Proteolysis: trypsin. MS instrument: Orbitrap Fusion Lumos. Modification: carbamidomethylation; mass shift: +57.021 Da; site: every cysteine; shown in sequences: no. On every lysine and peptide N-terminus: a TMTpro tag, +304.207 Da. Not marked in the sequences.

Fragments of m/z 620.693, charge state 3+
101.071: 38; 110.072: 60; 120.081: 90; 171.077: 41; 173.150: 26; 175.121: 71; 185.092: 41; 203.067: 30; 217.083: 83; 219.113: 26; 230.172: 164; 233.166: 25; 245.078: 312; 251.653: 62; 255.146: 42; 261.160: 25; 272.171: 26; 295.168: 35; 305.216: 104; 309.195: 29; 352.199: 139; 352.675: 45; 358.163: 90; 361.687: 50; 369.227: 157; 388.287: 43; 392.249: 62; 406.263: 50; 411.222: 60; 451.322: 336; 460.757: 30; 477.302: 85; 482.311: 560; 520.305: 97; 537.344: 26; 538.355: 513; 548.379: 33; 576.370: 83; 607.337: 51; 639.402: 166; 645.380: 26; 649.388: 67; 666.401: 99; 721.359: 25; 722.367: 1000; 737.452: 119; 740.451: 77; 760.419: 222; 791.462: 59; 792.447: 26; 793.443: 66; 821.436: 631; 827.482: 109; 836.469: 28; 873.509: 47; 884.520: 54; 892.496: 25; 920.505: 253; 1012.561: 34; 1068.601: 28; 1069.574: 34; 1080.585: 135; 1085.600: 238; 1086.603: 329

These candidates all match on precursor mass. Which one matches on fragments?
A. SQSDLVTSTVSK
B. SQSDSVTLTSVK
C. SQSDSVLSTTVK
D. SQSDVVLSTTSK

D = SQSDVVLSTTSK. Count of matched b and y ions: 6 for A, 5 for B, 5 for C and 11 for D.

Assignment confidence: confident, 99%
Identified fragments: 101.071 (imm Q), 203.067 (internal SD), 305.216 (whole tag), 392.249 (b1), 451.322 (y1), 520.305 (b2), 538.355 (y2), 607.337 (b3), 639.402 (y3), 722.367 (b4), 740.451 (y4), 793.443 (a5), 821.436 (b5), 827.482 (y5), 920.505 (b6)